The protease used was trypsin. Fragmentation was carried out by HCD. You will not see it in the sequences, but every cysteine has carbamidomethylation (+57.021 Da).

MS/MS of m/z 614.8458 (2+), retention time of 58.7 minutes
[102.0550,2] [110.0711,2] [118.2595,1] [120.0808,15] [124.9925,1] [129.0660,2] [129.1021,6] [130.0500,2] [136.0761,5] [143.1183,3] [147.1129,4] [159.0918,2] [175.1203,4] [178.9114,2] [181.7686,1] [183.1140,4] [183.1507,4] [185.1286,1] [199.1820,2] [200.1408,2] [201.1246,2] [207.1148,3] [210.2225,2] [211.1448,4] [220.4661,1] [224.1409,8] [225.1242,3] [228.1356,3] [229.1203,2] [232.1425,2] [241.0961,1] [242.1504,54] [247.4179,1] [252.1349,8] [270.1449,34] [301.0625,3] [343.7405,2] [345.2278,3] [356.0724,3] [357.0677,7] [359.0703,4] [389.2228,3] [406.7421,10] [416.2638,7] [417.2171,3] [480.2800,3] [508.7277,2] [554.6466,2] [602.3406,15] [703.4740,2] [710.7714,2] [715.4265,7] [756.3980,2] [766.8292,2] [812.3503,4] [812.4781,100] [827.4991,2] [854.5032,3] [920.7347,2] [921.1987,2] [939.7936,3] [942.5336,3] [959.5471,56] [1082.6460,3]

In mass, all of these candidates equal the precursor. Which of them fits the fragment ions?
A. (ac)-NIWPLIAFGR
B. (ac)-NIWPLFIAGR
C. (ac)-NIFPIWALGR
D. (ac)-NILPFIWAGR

Which one? C, (ac)-NIFPIWALGR.

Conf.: 0.99
Fragment matches: y7 at 812.4781, y8 at 959.5471, a2 at 242.1504, b2 at 270.1449, y5 at 602.3406, imm F at 120.0808, y7^2+ at 406.7421, b2-18 at 252.1349, y6 at 715.4265, y4 at 416.2638, y1 at 175.1203, internal-PI-28 at 183.1507, internal-PI at 211.1448, y8^2+ at 480.2800, y8-17 at 942.5336, a3 at 389.2228, b3 at 417.2171, y3 at 345.2278, y2 at 232.1425, imm W at 159.0918, a1 at 129.0660, internal-AL at 185.1286